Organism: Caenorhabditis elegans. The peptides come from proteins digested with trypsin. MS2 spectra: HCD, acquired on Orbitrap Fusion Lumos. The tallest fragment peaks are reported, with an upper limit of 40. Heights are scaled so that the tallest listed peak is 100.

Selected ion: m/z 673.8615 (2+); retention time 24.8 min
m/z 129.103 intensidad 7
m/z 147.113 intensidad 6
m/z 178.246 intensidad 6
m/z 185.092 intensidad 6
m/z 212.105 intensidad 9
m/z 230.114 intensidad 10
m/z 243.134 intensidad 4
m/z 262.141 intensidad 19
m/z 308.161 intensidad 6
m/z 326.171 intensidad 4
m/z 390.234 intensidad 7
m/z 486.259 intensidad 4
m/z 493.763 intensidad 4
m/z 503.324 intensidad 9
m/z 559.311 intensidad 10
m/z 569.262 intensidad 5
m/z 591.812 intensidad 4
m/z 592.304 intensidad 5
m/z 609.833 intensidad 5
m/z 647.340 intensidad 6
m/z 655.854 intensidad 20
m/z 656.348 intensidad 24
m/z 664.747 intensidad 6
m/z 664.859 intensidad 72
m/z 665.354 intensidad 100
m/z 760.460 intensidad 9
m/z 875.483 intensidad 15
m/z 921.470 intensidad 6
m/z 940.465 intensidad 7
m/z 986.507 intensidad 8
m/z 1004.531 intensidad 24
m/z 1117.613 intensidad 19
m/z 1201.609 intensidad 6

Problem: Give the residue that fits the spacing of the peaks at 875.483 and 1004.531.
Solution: They sit 129.048 apart, and that matches glutamate (E) (residue mass 129.043).

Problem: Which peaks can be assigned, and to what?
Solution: 665.354: p-NH3++, 664.859: p-H2O++, 1004.531: y8, 262.141: y2, 1117.613: y9, 875.483: y7, 230.114: b2, 559.311: y9++, 760.460: y6, 212.105: b2-H2O, 503.324: y4, 986.507: y8-H2O, 390.234: y3, 940.465: b8-NH3, 129.103: y1-H2O, 147.113: y1, 609.833: y10++, 569.262: b5-H2O, 592.304: b10-NH3++, 486.259: internal DEKL, 326.171: b3-NH3, 493.763: y8-H2O++, 243.134: internal IE, 591.812: b10-H2O++

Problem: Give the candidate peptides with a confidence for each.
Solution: QTIEDEKLKDK
Match confidence: 0.99
Other contenders: -

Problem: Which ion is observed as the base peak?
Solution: m/z: 665.354 | Ion: p-NH3++ | Description: the whole peptide after loss of ammonia

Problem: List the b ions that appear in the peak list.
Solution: b2.

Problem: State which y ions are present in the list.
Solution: y1, y2, y3, y4, y6, y7, y8, y9 and y10.